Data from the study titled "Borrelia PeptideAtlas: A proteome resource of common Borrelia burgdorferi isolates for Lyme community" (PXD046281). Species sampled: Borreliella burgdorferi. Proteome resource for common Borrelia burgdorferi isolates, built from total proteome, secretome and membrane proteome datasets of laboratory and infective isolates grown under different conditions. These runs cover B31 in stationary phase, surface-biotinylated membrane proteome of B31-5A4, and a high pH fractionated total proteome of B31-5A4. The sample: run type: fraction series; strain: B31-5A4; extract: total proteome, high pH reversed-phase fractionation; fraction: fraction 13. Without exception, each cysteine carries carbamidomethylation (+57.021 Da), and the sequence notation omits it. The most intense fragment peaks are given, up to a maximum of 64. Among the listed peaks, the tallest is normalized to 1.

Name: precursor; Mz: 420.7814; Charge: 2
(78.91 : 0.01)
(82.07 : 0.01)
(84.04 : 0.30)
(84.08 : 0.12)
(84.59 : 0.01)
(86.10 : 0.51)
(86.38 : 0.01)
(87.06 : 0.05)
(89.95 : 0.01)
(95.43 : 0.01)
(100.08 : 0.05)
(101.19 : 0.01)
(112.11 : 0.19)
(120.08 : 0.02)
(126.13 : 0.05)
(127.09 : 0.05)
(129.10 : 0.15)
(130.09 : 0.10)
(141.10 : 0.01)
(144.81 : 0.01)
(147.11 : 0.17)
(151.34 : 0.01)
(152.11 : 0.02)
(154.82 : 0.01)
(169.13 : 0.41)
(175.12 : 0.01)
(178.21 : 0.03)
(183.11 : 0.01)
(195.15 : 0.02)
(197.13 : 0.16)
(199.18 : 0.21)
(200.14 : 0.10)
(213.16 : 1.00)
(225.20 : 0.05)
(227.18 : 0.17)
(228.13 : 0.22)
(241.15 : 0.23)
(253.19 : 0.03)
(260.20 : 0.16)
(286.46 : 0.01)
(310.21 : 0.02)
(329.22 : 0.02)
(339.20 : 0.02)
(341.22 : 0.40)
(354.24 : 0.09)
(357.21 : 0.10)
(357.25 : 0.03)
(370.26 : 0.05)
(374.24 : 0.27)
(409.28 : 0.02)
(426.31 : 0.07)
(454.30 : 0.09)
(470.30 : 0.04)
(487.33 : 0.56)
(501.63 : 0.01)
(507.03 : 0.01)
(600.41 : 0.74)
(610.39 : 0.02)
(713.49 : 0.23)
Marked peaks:
147.11  y1 +K
260.20  y2 +I
487.33  y4 +NL
600.41  y5 +I
241.15  b2 +(ac)-VV
354.24  b3 +I
129.10  y1-18
130.09  y1-17
470.30  y4-17
213.16  a2
199.18  LI-28 internal
200.14  IN-28 internal
227.18  LI internal
228.13  IN internal
341.22  INL internal
454.30  INLI internal
84.08  imm K-17
86.10  imm L/I
87.06  imm N
Best match: (ac)-VVINLIK
Confidence in the match: 85%
Other candidates: (ac)-VVILNIK (prob. 10%)
The order of two neighbouring residues is in doubt.
Modifications: acetylation on the N-terminus
Explained intensity: 68%
Measured neutral mass: 839.548 Da
Stretches of unproven order: V1-V2, N4-L5